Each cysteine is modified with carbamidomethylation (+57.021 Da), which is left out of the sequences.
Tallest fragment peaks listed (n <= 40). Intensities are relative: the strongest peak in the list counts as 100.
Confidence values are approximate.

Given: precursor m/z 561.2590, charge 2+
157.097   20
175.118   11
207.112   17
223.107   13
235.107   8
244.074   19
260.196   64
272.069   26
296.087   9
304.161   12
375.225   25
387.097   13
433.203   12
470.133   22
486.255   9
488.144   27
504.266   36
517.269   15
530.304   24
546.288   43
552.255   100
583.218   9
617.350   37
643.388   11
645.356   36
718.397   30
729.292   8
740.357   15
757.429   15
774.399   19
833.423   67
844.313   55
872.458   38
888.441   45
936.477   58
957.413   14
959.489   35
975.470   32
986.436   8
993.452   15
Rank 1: QCDTLEDLK
P(correct): 99%
Monoisotopic mass: 1120.5070 Da | Error: -3.2 ppm | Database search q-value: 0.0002 | Protein: V-type proton ATPase subunit d (VMA6, P32366) | Residues: 35-43 | Termini: one end was not made by the enzyme | Residues the ladder does not order: L8-K9
Interpreted peaks: precursor-H2O++ at 552.255 | y7 at 833.423 | y2 at 260.196 | b7-H2O at 844.313 | y5 at 617.350 | y4 at 504.266 | y6 at 718.397 | b4-NH3 at 488.144 | b2-NH3 at 272.069 | y3 at 375.225 | y8 at 993.452 | b3-NH3 at 387.097 | y4-H2O at 486.255 | b6-H2O at 729.292

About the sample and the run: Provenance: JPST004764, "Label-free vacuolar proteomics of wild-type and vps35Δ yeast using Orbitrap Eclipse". Species of origin: Saccharomyces cerevisiae. The study asks which proteins, especially retromer cargoes, accumulate in the vacuole when the retromer subunit Vps35 is missing. Vacuoles were isolated from wild-type and vps35 deletion budding yeast grown to stationary phase and compared by label-free proteomics. Sample conditions: strain: BY4741; material: isolated vacuoles; genotype: wild type; time: stationary phase. The protein sample was treated with trypsin for digestion. Note that the data were acquired on Orbitrap Eclipse with HCD fragmentation.